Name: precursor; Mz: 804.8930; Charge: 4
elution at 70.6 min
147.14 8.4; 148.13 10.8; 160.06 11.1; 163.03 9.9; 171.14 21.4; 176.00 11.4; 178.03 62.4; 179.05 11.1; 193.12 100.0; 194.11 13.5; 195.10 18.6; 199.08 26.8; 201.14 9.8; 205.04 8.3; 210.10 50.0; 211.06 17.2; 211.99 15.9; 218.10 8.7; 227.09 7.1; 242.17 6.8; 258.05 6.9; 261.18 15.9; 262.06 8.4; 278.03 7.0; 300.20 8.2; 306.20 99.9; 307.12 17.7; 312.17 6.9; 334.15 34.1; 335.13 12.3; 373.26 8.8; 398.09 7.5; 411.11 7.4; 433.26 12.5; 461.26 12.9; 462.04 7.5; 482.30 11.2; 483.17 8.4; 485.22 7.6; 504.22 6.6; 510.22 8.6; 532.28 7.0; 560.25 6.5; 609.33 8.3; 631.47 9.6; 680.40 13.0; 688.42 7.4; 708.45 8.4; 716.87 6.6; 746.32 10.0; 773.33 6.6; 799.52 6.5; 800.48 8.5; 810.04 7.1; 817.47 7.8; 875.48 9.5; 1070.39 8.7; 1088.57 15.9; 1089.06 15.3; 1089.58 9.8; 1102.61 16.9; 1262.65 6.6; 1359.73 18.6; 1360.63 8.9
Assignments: y1 (147.14), y2 (218.10), y4 (461.26), y5 (560.25), y7 (746.32), y8 (875.48), y11 (1102.61), y12 (1262.65), y13 (1359.73), y13++ (680.40), y20++ (1088.57), b2 (334.15), b3 (433.26), b4 (532.28), y2-NH3 (201.14), a1 (193.12), a2 (306.20), b5 or y6 (631.47), y13 isotope (1360.63)
Sequence: [+57.0215]-YLVVVTDGHPLEGYKEPC[+57.0215]GGLEDAVNEAK
ID confidence: 70%
Runners-up: something else (confidence 30%)
Neutral mass: 3215.543 Da

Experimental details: The digesting enzyme was trypsin. Fragmentation was carried out by HCD. Fragment m/z values are accurate only to about 0.5.